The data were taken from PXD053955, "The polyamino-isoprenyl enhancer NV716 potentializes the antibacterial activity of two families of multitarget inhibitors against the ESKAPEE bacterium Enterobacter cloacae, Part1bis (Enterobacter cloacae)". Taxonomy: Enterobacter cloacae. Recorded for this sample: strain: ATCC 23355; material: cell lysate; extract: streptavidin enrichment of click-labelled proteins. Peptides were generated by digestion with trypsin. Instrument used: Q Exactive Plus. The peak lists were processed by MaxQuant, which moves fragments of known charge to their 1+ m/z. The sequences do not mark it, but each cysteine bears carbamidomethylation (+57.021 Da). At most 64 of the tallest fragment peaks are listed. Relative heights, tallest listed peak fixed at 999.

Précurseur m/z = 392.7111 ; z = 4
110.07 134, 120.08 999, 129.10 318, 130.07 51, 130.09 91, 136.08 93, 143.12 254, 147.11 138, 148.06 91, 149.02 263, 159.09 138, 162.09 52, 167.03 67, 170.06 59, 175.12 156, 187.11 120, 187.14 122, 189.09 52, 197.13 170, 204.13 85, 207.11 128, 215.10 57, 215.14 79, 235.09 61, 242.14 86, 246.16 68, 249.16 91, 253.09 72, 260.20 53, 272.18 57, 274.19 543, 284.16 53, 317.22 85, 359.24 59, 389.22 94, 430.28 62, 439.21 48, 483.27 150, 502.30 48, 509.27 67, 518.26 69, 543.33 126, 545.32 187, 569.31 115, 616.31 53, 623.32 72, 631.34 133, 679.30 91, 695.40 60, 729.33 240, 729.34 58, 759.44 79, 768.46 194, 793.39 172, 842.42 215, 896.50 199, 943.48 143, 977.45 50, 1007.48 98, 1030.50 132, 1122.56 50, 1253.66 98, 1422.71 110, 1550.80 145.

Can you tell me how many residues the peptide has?
Peptide length = 12 residues.

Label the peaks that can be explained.
mz,ion
175.12,y1
274.19,y2
389.22,y3
518.26,y4
631.34,y5
759.44,y6
896.50,y7
1253.66,y10
1122.56,y9-H2O
1422.71,y11-NH3
110.07,immonium H
159.09,immonium W

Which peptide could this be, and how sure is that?
- KWLEDHKLEDVR | 0.99

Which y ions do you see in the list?
y1, y2, y3, y4, y5, y6, y7 and y10.

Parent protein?
YggL family protein (P3S46_18740, A0AAW6NRQ2), residues 87 to 98 (other genes whose proteins hold it: 4).

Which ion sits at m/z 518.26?
For m/z 518.26, the assignment is y4: the last 4 residues (EDVR), charge 1+.

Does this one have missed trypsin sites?
The number of missed sites is 2: after K1 and K7.